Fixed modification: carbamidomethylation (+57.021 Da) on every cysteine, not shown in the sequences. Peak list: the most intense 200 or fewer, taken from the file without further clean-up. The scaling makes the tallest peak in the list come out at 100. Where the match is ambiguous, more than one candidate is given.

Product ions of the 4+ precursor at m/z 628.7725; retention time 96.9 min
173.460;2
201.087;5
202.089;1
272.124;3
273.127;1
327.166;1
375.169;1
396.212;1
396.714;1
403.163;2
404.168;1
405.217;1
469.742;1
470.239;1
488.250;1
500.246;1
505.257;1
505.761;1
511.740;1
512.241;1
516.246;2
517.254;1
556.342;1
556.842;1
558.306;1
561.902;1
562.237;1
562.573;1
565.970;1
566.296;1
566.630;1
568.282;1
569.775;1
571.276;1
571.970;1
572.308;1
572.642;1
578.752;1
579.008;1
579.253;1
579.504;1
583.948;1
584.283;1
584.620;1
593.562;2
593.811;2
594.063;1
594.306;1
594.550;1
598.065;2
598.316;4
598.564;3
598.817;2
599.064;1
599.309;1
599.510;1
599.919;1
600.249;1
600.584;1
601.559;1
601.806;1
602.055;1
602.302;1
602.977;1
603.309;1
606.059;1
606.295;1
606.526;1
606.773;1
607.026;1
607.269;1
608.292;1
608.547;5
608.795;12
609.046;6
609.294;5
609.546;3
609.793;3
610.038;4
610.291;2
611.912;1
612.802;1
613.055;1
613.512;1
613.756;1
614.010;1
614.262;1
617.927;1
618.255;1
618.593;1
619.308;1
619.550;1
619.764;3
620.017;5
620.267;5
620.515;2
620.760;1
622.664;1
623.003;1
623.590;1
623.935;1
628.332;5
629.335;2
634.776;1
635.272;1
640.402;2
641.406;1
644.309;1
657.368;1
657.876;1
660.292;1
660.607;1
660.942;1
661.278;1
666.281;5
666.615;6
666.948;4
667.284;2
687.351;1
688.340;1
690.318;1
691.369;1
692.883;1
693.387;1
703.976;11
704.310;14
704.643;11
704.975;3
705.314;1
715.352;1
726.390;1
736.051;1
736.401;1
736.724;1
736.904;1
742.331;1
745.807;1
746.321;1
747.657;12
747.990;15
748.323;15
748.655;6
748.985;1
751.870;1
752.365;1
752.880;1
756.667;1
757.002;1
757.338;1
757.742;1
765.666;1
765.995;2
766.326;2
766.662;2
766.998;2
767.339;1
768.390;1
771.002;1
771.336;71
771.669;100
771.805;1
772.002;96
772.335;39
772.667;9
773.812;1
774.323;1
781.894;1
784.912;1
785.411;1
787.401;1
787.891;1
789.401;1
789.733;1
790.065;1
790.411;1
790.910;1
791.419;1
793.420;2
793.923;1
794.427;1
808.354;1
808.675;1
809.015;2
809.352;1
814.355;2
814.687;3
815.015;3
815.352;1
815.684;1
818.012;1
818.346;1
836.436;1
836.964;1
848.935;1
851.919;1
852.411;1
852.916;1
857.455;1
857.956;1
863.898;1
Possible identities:
- AEAMLQANHYDMDMIRDCAEK - 99%
PTMs: only the fixed ones
Elemental formula: C102H162N30O36S4
Monoisotopic mass: 2511.0651 Da
Explained intensity: 70%
Cleavages seen: 11 of 20
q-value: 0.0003
Protein match: Triple functional domain protein (Trio, Q0KL02)
Protein positions: 971-991
Species: Mus musculus
Neutral mass: 2511.061 Da
Stretches of unproven order: Y10-D11, M12-D13, M14-K21
Ions assigned: y8++ (511.740), y10++ (634.776), y12++ (773.812), y13+++ (561.902), y14+++ (599.919), y15+++ (623.590), y16+++ (666.281), y17+++ (703.976), y18+++ (747.657), y19+++ (771.336), y19++++ (578.752), y20+++ (814.355), b2 (201.087), b3 (272.124), b4 (403.163), b5 (516.246), b6 (644.309), b13++ (745.807), a4 (375.169), a5 (488.250), b2 13C (202.089), b3 13C (273.127), b4 13C (404.168), y8++ 13C (512.241), b5 13C (517.254), y13+++ 13C (562.237), y13+++ 13C2 (562.573), y19++++ 13C (579.008), y14+++ 13C (600.249), y14+++ 13C2 (600.584), y16+++ 13C (666.615), y16+++ 13C2 (666.948), y16+++ 13C3 (667.284), y17+++ 13C (704.310), y17+++ 13C2 (704.643), y17+++ 13C3 (704.975), y18+++ 13C (747.990), y18+++ 13C2 (748.323), y18+++ 13C3 (748.655), y19+++ 13C (771.669), y19+++ 13C2 (772.002), y19+++ 13C3 (772.335), y20+++ 13C (814.687), y20+++ 13C2 (815.015), y20+++ 13C3 (815.352)

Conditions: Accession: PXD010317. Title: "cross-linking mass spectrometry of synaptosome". The sample is from Mus musculus. Sample details: run type: fraction series; strain: C57BL/6; material: hippocampus; extract: synaptosome fraction; treatment: DSSO cross-linking; fraction: SCX fraction 17. Protein digestion was performed with trypsin. MS instrument: LTQ Orbitrap Elite | fragmentation: CID.